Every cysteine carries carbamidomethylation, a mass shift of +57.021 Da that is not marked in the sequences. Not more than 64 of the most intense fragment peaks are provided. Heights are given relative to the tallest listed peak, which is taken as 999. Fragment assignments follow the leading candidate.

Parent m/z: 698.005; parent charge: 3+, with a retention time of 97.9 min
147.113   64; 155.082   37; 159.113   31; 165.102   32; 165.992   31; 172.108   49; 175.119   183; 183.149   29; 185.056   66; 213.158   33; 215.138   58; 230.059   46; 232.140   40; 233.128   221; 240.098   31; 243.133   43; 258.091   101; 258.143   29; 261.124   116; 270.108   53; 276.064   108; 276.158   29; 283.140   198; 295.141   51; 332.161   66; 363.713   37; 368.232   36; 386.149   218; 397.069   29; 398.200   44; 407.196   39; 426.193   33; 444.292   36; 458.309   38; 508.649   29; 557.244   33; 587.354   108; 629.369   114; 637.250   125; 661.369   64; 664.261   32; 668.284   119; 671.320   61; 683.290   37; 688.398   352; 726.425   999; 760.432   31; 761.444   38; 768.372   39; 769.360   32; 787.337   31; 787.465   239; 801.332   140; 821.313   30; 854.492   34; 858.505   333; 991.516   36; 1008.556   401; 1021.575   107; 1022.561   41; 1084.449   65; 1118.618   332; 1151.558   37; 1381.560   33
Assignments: b2 155.082, y1 175.119, y2 232.140, b3 270.108, internal QPG 283.140, y7(2+) 363.713, internal PCQ 386.149, a5 398.200, b5 426.193, y4 444.292, y6 629.369, internal PCQPGQ 668.284, y7 726.425, y8 854.492, y10-NH3 991.516, y10 1008.556, b10 1084.449
Best candidate: GPDGVCIPCQPGQPGQLVGR
ID confidence: firm
Molecular formula: C87H142N28O28S2; Theoretical neutral mass: 2090.9990 Da; Bond coverage: 10 of 19; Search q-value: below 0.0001; Species: Mus musculus; Order not shown by the fragments: G1-P2, G4-V5, C6-Q10, P11-G12, G15-Q16, L17-V18

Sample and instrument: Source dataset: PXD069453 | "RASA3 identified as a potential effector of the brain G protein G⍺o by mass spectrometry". The sample material stems from Mus musculus. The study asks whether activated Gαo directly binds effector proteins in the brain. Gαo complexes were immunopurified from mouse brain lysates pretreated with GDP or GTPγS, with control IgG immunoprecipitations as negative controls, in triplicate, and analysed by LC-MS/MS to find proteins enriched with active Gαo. Conditions of this sample: material: whole brain lysate immunoprecipitate; treatment: control IgG IP; extract: gel plug in-gel tryptic digest. The peptides result from digestion with trypsin. Instrument and fragmentation method: Q Exactive Plus, HCD.